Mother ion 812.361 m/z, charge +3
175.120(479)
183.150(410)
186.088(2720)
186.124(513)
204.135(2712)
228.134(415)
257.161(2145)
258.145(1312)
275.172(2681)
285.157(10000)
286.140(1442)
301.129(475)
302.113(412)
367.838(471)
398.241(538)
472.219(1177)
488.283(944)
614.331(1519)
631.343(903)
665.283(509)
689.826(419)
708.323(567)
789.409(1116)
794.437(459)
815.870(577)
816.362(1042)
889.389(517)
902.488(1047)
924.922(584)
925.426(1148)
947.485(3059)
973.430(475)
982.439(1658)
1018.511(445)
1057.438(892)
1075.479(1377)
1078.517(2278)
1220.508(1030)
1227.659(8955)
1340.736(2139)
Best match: DGLWDAFHDYHMGTTAENVAGK
Confidence: 99%
Modified residues: none | Molecular formula: C107H151N29O35S | Theoretical neutral mass: 2434.0648 Da | Intensity explained: 45% | Bond coverage: 12 of 21 | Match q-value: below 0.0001 | Protein match: Acetyl-CoA acetyltransferase (Pden_2026, A1B3M4) | Location: 145-166 | Measured neutral mass: 2434.061 Da | Order not shown by the fragments: D1-L3, A6-F7, H8-D9, G13-T14, T15-E17, N18-V19, G21-K22
Peak assignments: {"y2-H2O+": 186.124, "y2+": 204.135, "int(VAG)": 228.134, "y3-H2O+": 257.161, "a3+": 258.145, "y3+": 275.172, "b3+": 286.140, "b4+": 472.219, "y5+": 488.283, "y13++": 689.826, "y8+": 789.409, "y15++": 815.870, "y17++": 924.922, "y17++ 13C": 925.426, "y10+": 947.485, "y18-H2O++": 973.430, "y18++": 982.439, "b9+": 1057.438, "y19++": 1075.479, "y11+": 1078.517, "b10+": 1220.508}
Probably co-isolated: NAVLPLDSAIQENLK (2+, m/z 812.95): b2+ 186.088, b3+ 285.157, b4+ 398.241, y5+ 631.343, y11+ 1227.659, y12+ 1340.736

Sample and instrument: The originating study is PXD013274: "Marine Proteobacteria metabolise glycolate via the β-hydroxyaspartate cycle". This one is from Paracoccus denitrificans PD1222. Sample details: strain: PD1222; material: cells; time: mid-exponential phase; extract: SDS lysate, tryptic peptides (SP3). The proteins were cleaved with trypsin. Data were collected on Q Exactive.